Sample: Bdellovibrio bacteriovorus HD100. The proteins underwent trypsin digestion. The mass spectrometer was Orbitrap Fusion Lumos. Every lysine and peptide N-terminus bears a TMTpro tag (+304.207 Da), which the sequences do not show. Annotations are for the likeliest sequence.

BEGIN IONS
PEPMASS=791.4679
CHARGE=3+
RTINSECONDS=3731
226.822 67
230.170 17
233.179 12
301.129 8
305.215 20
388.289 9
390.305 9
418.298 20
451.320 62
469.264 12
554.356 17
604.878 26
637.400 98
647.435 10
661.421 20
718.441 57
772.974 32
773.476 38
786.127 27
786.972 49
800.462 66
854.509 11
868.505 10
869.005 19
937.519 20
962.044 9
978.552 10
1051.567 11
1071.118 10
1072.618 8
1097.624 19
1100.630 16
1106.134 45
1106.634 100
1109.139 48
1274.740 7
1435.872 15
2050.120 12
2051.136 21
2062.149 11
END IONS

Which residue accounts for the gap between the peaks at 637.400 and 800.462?
Observed difference: 163.062. Matching residue: tyrosine (Y). Residue mass: 163.063.

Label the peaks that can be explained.
y1: 451.320
y2: 637.400
y3: 800.462
y4: 937.519
y4++: 469.264
y5: 1051.567
b1: 418.298
b4++: 554.356
b5++: 604.878
b6++: 661.421
b7: 1435.872
b7++: 718.441
b8++: 786.972
b9++: 868.505
a1: 390.305
internal-HY: 301.129
whole tag: 305.215
b9++ isotope: 869.005

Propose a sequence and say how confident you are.
IKQETLNHYWK
P(correct): 99%

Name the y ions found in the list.
y1, y2, y3, y4 and y5.

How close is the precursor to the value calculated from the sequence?
Error -0.6 ppm vs. calculated m/z 791.4684.